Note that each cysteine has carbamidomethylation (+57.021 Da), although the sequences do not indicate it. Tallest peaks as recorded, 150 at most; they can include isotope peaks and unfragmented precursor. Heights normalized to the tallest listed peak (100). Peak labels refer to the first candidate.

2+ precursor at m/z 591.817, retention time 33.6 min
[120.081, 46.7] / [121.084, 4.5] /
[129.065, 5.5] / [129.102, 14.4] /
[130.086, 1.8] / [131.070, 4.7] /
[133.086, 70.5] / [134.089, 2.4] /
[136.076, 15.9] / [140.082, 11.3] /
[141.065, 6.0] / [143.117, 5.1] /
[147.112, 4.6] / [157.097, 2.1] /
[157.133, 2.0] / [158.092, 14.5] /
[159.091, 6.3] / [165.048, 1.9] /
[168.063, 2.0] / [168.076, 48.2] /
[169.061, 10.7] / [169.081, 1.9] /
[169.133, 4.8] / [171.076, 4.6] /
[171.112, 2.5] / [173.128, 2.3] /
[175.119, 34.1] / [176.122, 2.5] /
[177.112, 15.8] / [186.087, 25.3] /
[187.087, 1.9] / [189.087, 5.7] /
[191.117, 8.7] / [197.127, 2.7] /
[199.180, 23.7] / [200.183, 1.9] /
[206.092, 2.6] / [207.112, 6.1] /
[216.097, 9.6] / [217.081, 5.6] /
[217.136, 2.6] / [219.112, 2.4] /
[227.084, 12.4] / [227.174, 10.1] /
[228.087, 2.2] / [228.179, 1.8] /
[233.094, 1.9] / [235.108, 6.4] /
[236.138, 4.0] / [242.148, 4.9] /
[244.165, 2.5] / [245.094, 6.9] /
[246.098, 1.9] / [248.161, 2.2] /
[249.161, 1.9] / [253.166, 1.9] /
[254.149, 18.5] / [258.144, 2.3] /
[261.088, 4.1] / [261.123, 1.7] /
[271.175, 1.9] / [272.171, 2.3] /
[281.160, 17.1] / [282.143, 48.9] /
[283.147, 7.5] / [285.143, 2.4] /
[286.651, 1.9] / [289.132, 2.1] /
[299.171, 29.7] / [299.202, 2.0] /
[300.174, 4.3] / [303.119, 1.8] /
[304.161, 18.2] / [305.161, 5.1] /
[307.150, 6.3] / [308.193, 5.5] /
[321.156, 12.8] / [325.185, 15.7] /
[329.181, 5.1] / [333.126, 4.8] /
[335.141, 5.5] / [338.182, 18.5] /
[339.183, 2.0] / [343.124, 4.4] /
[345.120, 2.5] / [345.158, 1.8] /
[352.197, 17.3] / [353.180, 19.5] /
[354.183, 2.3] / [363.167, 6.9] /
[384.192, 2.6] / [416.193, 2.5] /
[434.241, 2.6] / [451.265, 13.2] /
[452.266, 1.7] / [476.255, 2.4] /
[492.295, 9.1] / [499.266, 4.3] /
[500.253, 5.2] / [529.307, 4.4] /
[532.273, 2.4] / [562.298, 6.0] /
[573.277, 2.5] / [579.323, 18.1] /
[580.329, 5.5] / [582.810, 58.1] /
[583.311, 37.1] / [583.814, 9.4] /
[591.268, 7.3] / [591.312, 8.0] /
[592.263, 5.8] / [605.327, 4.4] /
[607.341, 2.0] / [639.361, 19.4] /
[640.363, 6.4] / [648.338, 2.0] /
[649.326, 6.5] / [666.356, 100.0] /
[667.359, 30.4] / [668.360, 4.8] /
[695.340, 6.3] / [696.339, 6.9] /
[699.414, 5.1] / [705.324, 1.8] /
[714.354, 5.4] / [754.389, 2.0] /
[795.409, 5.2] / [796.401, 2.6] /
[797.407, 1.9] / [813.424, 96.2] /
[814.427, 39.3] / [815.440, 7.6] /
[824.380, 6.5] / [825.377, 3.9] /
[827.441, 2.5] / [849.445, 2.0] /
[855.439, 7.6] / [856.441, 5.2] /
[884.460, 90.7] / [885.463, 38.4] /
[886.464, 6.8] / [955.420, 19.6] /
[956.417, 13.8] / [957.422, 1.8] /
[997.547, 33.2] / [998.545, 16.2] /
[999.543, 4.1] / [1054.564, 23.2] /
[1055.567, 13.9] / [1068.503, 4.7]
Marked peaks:
y5: 666.356
y6: 813.424
y7: 884.460
parent-18^2: 582.810
b3-17: 282.143
b2-18: 168.076
immonium F: 120.081
y6+i: 814.427
y7+i: 885.463
parent-18^2+i: 583.311
y1: 175.119
y8: 997.547
y5+i: 667.359
b3: 299.171
b2: 186.087
y9: 1054.564
b4-17: 353.180
y2: 338.182
y4: 579.323
b4-18: 352.197
b3-18: 281.160
y8+i: 998.545
immonium Y: 136.076
a2: 158.092
y9+i: 1055.567
y3: 451.265
y2-17: 321.156
b2-17: 169.061
SQ internal: 216.097
parent-18^2+2i: 583.814
AF-28 internal: 191.117
b3-17+i: 283.147
FSQ internal: 363.167
y7+2i: 886.464
y5-17: 649.326
FS internal: 235.108
FS-28 internal: 207.112
y4-17: 562.298
y4+i: 580.329
b7-18: 714.354
y6-18: 795.409
b5-17: 500.253
SQI internal: 329.181
GL-28 internal: 143.117
QI internal: 242.148
y5+2i: 668.360
immonium F+i: 121.084
b3+i: 300.174
b5-18: 499.266
y8+2i: 999.543
y3-17: 434.241
y6-17: 796.401
y1+i: 176.122
b8-18: 827.441
GL internal: 171.112
AF internal: 219.112
b4-17+i: 354.183
y2+i: 339.183
b2-18+i: 169.081
a3: 271.175
y6-17+i: 797.407
FSQ-18 internal: 345.158
y3+i: 452.266
ID: QGLAFSQIYR
Chance of being right: 99%
Mods: none
Chemical formula: C54H83N15O15
Theoretical neutral mass: 1181.6193 Da
Explained intensity: 68%
Protein's organism: Homo sapiens
Observed mass: 1181.619 Da

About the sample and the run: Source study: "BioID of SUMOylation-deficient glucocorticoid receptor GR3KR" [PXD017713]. Biological source: Homo sapiens. Conditions of this sample: strain: Flp-In 293 T-REx; material: cells; genotype: BirA*-GR3KR SUMOylation-deficient glucocorticoid receptor (K277,293,703R), tetracycline-inducible; treatment: dexamethasone; time: 6 h; extract: Strep-Tactin biotin pull-down. Enzyme used for proteolysis: trypsin. Instrument and fragmentation method: LTQ Orbitrap Elite, HCD.